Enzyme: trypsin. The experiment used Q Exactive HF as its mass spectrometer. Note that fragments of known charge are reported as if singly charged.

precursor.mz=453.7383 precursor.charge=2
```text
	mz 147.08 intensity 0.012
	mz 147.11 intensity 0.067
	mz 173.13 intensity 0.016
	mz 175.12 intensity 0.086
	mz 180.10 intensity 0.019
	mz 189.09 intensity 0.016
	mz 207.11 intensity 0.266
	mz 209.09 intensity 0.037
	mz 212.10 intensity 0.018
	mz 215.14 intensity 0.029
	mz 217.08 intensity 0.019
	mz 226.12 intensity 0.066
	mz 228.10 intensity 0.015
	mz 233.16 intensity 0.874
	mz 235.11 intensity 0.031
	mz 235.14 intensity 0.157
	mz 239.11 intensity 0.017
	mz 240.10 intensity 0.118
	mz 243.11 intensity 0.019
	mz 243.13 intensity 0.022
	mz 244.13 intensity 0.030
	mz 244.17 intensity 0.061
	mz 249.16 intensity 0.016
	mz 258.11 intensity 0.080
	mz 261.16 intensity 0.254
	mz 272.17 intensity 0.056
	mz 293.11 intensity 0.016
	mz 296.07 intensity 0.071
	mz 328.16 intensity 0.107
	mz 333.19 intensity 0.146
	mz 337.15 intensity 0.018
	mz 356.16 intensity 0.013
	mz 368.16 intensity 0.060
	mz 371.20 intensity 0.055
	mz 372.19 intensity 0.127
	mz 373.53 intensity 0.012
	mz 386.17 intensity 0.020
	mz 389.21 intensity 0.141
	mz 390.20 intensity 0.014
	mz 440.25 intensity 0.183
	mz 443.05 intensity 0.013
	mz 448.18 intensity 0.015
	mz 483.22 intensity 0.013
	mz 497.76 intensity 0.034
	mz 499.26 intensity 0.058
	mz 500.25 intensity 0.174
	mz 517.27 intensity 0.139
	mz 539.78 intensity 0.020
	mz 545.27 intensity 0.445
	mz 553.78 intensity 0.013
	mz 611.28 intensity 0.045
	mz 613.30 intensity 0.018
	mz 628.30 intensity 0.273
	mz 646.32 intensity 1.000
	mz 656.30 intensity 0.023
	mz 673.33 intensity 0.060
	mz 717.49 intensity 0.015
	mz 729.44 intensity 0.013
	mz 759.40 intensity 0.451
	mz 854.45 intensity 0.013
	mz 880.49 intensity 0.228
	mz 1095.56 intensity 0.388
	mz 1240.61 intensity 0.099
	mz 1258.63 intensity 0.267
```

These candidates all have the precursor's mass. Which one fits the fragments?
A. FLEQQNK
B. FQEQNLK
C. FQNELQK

A, namely FLEQQNK.

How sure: 99%
Peak assignments:
- 147.11: y1
- 215.14: int. LE-28
- 233.16: a2
- 240.10: int. EQ-18
- 243.11: int. QN
- 243.13: int. LE
- 244.13: y2-17
- 258.11: int. EQ
- 261.16: b2
- 368.16: int. EQQ-18
- 371.20: y3-18
- 372.19: b3-18
- 386.17: int. EQQ
- 389.21: y3
- 390.20: b3
- 499.26: y4-18
- 500.25: b4-18
- 517.27: y4
- 628.30: b5-18
- 646.32: b5
- 759.40: y6